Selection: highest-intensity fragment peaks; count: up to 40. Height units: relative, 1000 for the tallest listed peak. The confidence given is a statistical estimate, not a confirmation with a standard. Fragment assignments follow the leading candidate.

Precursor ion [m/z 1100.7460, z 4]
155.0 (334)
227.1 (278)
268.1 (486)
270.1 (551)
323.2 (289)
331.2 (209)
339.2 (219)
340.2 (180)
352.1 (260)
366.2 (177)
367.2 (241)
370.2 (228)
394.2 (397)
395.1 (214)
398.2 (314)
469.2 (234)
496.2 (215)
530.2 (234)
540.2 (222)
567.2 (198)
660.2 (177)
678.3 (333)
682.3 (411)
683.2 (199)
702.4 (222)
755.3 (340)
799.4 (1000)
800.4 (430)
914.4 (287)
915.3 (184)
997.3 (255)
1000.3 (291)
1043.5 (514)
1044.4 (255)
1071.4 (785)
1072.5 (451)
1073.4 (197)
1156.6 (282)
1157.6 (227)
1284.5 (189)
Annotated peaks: -
Likeliest peptide: no confident match

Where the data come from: Sampled organism(s): Mus musculus. The sample: material: endothelial cells; extract: phosphopeptide enrichment, TiO2. MS/MS acquired on Orbitrap Fusion Lumos. Expect fragment mass errors of up to 0.5 m/z.